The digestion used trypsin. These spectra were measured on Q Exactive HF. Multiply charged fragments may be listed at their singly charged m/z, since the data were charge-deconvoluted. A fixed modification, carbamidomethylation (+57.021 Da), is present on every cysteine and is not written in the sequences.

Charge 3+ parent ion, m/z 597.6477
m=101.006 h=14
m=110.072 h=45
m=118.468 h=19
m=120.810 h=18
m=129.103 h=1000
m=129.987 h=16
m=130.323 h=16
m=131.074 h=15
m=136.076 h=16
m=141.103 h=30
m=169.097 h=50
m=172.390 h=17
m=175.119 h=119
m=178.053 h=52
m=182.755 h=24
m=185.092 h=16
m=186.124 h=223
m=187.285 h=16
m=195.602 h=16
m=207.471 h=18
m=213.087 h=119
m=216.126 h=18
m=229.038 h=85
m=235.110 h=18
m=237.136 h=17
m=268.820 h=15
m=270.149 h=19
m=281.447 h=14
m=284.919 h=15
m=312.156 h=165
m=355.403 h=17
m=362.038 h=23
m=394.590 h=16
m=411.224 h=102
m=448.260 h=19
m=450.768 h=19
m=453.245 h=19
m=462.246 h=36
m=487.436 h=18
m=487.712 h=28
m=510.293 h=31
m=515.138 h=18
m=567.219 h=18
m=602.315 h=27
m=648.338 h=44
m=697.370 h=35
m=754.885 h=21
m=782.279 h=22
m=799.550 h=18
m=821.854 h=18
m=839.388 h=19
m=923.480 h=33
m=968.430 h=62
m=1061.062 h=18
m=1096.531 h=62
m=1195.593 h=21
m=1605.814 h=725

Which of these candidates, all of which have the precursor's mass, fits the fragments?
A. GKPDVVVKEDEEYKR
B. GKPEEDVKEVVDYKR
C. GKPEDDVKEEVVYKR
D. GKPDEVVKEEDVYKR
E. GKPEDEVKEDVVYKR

The answer is A, GKPDVVVKEDEEYKR. Matching the b and y ions to the spectrum gives 9 for A, 4 for B, 4 for C, 5 for D and 4 for E.

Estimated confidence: firm
Fragment ions: 1605.814: y13 | 186.124: b2 | 312.156: PDV internal | 175.119: y1 | 411.224: PDVV internal | 968.430: y7 | 1096.531: y8 | 169.097: b2-NH3 | 697.370: y11²⁺ | 510.293: PDVVV internal | 1195.593: y9 | 754.885: y12²⁺ | 839.388: y6 | 136.076: imm. Y